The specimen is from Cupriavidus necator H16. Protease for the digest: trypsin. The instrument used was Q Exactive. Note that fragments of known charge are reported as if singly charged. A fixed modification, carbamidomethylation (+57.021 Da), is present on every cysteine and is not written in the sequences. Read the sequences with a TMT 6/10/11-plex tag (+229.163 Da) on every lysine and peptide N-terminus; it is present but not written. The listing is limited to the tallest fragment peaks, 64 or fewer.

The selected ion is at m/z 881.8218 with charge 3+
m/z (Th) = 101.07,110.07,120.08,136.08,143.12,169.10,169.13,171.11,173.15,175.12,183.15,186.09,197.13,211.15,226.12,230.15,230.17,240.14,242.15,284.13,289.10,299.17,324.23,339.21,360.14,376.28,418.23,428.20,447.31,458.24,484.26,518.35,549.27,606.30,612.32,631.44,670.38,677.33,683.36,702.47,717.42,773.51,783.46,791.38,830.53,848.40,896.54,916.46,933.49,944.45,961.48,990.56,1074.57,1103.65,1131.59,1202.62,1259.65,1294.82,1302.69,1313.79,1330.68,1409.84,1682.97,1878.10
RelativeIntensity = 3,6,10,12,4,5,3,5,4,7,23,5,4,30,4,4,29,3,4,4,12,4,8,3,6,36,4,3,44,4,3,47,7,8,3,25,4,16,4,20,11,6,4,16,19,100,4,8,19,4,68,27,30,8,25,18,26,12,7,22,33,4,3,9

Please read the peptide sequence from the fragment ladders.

The precursor appears at m/z 881.8218 with charge 3+; its neutral mass is 2642.444 Da.

Here is the y series, read from the C-terminus and starting from water plus a proton (19.018):
y1 376.28: +357.26 = K(+229.16)
y2 447.31: +71.03 = A
y3 518.35: +71.04 = A
y4 631.44: +113.09 = L/I
y5 702.47: +71.03 = A
y6 773.51: +71.04 = A
y7 830.53: +57.02 = G
y8 990.56: +160.03 = C(+57.02)
y9 1103.65: +113.09 = L/I
y11 1313.79: +210.14 = a gap that fits L/I + P (order open)
y(n) 1682.97: +369.18 = a gap (residues unknown)
The whole peptide (MH+) lies 960.48 above the last y ion, matching a gap (residues unknown)

The b ladder begins at 1.007 (a proton) and is read from the N-terminus:
b2 418.23: +417.22 = a gap that fits G + M, or S + T, after taking off the terminal +229.16 (order open)
b3 549.27: +131.04 = M
b4 606.30: +57.03 = G
b5 677.33: +71.03 = A
b6 791.38: +114.05 = N
b7 848.40: +57.02 = G
b8 961.48: +113.08 = L/I
b9 1074.57: +113.09 = L/I
b10 1131.59: +57.02 = G
b11 1202.62: +71.03 = A
b12 1259.65: +57.03 = G
b13 1330.68: +71.03 = A

Partial sequence: [417.22 Da]MGANGLLGAGA[210.14 Da]LCGAALAAK. L = Leu or Ile.

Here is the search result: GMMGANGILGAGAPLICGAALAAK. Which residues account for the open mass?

(+229.16)-GM accounts for the 417.22 gap (calc. 417.225).
PL accounts for the 210.14 gap (calc. 210.137).
Calculated mass 2642.448 Da; observed 2642.444 Da.

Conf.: almost certain
Explained peaks:
376.28,y1
447.31,y2
518.35,y3
631.44,y4
702.47,y5
773.51,y6
830.53,y7
990.56,y8
1103.65,y9
1313.79,y11
1682.97,y16
418.23,b2
549.27,b3
606.30,b4
677.33,b5
791.38,b6
848.40,b7
961.48,b8
1074.57,b9
1131.59,b10
1202.62,b11
1259.65,b12
1330.68,b13
944.45,b8-NH3
933.49,a8
1302.69,a13
143.12,int(GI-CO)
169.10,int(AP)
171.11,int(GI)
183.15,int(PL-CO)
186.09,int(AN)
211.15,int(PL)
226.12,int(GAP)
242.15,int(LGA)
289.10,int(CGA)
299.17,int(LGAG)
324.23,int(PLI)
339.21,int(GAPL)
360.14,int(CGAA)
484.26,int(PLIC)
612.32,int(PLICGA)
230.17,whole tag